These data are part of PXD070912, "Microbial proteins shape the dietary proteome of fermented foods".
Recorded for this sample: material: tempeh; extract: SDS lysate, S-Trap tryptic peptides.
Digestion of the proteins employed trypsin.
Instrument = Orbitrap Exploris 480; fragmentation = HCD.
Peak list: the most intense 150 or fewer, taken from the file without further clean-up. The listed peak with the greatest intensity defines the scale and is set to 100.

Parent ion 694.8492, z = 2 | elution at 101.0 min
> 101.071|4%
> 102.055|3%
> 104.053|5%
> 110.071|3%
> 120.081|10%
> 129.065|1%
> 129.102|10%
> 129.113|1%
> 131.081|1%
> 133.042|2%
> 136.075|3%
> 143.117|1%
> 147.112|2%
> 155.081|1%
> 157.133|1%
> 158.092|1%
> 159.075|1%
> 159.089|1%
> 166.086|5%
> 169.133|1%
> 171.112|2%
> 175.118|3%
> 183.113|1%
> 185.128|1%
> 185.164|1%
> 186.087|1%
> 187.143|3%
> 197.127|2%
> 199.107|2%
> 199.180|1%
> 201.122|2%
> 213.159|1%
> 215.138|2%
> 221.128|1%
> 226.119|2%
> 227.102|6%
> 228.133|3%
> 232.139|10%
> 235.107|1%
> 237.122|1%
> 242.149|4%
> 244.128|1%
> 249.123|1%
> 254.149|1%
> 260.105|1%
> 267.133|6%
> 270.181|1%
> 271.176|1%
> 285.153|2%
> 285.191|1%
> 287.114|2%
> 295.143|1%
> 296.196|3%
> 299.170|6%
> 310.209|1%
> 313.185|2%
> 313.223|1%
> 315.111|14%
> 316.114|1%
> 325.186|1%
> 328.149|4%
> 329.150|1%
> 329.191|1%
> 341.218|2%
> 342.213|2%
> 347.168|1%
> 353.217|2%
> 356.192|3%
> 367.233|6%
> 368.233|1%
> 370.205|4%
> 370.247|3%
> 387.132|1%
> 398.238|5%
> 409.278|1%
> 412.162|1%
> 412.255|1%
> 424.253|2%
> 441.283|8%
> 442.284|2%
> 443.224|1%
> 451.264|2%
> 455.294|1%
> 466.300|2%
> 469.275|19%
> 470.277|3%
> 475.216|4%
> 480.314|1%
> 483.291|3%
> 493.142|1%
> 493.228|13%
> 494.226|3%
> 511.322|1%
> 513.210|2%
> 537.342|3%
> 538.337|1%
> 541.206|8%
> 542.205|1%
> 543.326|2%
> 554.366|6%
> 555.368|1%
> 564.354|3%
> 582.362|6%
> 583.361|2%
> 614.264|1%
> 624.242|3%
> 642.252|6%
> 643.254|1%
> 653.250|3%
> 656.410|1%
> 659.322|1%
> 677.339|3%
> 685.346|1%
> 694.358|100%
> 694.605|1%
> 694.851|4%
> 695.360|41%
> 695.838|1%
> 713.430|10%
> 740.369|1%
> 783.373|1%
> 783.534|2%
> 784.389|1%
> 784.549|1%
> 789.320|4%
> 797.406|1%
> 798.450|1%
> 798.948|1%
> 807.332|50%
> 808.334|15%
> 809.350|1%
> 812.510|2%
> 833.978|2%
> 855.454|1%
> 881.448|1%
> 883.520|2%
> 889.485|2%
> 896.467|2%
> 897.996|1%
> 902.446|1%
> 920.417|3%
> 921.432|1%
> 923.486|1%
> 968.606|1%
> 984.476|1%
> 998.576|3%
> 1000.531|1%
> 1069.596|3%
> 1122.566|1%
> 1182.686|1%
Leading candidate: GALGVAIPGC[Carbamidomethyl]PETF
Probability correct: 0.99
Modified residues: carbamidomethylation on C10
Elemental formula: C62H97N15O19S
Calculated mass: 1387.6806 Da
Precursor error: +2.3 ppm
Share of listed intensity explained: 44%
Bonds covered: 9 of 13
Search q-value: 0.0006
Order taken from the database: G1-A2, P8-C10, P11-E12
Fragment matches: y1 +F 166.086, y2 +T 267.133, y4 +PE 493.228, y7 +PGC[Carbamidomethyl] 807.332, y8 +I 920.417, b2 +GA 129.065, b3 +L 242.149, b4 +G 299.170, b5 +V 398.238, b6 +A 469.275, b7 +I 582.362, b10 +PGC[Carbamidomethyl] 896.467, b12 +PE 1122.566, y2-H2O 249.123, y4-H2O 475.216, y7-H2O 789.320, b6-H2O 451.264, b7-H2O 564.354, a2 101.071, a4 271.176, a6 441.283, a7 554.366, prec^2 694.851, internal LG-CO 143.117, internal PG 155.081, internal AL-CO 157.133, internal LG 171.112, internal AL 185.128, internal PE-CO 199.107, internal PE 227.102, internal GVA 228.133, internal LGV 270.181, internal PGC[Carbamidomethyl] 315.111, internal PET 328.149, internal ALGV 341.218, internal C[Carbamidomethyl]PE 387.132, internal PGC[Carbamidomethyl]P 412.162, internal PGC[Carbamidomethyl]PE 541.206, internal PGC[Carbamidomethyl]PET 642.252, Imm-E 102.055, Imm-F 120.081, Imm-C(cam) 133.042, internal PGC[Carbamidomethyl] iso1 316.114, internal PET iso1 329.150, a6 iso1 442.284, b6 iso1 470.277, internal PGC[Carbamidomethyl]PE iso1 542.205, a7 iso1 555.368, b7 iso1 583.361, internal PGC[Carbamidomethyl]PET iso1 643.254, y7 iso1 808.334